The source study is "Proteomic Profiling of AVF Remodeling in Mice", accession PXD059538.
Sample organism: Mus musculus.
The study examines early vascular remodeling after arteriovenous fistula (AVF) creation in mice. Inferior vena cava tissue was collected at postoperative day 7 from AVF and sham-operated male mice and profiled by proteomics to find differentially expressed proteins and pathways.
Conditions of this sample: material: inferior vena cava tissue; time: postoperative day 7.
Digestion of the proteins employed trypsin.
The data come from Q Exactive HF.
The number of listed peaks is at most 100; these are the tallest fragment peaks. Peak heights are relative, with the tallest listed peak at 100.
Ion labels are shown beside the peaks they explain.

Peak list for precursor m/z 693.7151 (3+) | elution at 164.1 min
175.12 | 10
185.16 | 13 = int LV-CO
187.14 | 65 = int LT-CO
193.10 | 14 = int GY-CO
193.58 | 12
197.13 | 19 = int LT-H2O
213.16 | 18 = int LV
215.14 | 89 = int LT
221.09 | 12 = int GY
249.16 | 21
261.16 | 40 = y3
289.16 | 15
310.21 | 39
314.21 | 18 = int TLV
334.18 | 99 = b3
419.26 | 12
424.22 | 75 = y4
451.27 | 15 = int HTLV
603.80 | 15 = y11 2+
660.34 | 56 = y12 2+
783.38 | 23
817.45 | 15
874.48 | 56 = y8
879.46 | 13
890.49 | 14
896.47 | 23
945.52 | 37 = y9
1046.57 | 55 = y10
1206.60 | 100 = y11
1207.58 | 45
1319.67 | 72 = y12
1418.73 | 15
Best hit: LGYLTLVLC(+57.02)TAHTLVYGGK (confidence 0.99)
Theoretical neutral mass: 2078.1234 Da; Mass error: +0.0 ppm; Explained intensity: 77%; Backbone bonds with an ion: 8 of 18; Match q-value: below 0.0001; Source protein: Metalloreductase STEAP4 (Steap4, Q923B6); Measured neutral mass: 2078.123 Da; Residues whose order the peaks leave open: L1-Y3, L4-V7, H12-V15, G17-K19